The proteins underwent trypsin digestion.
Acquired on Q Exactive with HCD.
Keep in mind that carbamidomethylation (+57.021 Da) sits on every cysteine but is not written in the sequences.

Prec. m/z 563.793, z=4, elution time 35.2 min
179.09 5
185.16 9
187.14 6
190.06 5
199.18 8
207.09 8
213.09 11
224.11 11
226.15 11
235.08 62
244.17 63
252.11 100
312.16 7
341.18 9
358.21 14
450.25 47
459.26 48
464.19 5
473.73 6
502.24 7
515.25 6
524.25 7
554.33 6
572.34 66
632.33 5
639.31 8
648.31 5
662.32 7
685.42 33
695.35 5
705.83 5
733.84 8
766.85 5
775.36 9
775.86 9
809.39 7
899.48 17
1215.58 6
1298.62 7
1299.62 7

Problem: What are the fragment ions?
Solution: y2 = 244.17 | y3 = 358.21 | y4 = 459.26 | y5 = 572.34 | y6 = 685.42 | b2 = 252.11 | b4 = 464.19 | b6 = 662.32 | b7 = 809.39 | b8 2+ = 473.73 | b9 2+ = 524.25 | b11 2+ = 648.31 | b13 2+ = 733.84 | b17 3+ = 632.33 | y2-H2O = 226.15 | y3-NH3 = 341.18 | y5-H2O = 554.33 | b2-NH3 = 235.08 | b9-H2O 2+ = 515.25 | b11-H2O 2+ = 639.31 | b14-H2O 2+ = 775.36 | a2 = 224.11 | int PD = 213.09 | int PDV = 312.16 | int PDVVFH = 695.35 | b14-H2O 2+ 13C = 775.86

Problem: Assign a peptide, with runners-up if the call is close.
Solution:
- NHPDVVFHTFTNGTLLTNPK | firm

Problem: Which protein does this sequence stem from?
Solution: Fe-S oxidoreductase (COPRO5265_1239, B5Y9U8, Coprothermobacter proteolyticus), residues 174 to 193.

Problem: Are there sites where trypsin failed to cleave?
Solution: No.

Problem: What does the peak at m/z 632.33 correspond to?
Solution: m/z 632.33 corresponds to b17 3+, i.e. the first 17 residues (NHPDVVFHTFTNGTLLT), charge 3+.

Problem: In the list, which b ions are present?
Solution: b2, b4, b6, b7, b8, b9, b11, b13 and b17.